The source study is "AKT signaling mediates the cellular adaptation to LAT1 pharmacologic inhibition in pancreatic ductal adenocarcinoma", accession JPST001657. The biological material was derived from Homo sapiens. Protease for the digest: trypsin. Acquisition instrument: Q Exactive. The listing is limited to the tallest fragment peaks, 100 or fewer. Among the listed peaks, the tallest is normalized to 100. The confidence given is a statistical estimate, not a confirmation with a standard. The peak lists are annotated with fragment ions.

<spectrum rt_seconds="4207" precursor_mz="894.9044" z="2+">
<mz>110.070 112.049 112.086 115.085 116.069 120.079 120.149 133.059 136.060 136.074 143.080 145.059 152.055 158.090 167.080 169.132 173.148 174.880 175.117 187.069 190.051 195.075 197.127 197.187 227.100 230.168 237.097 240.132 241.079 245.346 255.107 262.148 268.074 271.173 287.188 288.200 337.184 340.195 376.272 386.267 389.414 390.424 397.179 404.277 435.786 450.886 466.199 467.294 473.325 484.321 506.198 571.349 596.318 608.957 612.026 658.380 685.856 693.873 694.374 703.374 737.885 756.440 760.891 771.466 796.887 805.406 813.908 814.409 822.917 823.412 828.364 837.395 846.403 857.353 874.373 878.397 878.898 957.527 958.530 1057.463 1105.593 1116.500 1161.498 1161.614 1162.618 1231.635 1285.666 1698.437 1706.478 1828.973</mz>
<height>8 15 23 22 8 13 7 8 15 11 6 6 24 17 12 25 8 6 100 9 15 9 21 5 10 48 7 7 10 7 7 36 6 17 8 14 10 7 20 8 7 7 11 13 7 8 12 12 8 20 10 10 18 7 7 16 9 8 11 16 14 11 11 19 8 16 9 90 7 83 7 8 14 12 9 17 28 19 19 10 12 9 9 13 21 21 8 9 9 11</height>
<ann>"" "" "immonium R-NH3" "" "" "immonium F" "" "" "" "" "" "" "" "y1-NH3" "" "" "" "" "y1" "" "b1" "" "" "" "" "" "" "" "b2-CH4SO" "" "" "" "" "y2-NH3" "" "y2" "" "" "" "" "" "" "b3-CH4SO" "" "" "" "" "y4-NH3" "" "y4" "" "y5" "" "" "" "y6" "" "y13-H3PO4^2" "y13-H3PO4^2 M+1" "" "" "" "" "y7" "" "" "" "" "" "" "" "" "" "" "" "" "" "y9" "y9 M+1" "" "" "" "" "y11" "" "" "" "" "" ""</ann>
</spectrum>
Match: [Acetyl]-M[Oxidation]DRS[Phospho]GFGEISSPVIR 99%
Modifications: acetylation on the N-terminus, oxidation on M1 and phosphorylation on S4 | Elemental formula: C72H118N21O28PS | Calculated monoisotopic mass: 1787.7914 Da | Backbone bonds with an ion: 9 of 14 | Protein: Nuclear pore complex protein Nup107 (NUP107, P57740) | Position in protein: 1-15 | Precursor neutral mass: 1787.794 Da | Order taken from the database: D2-S4, G5-F6, G7-E8, P12-V13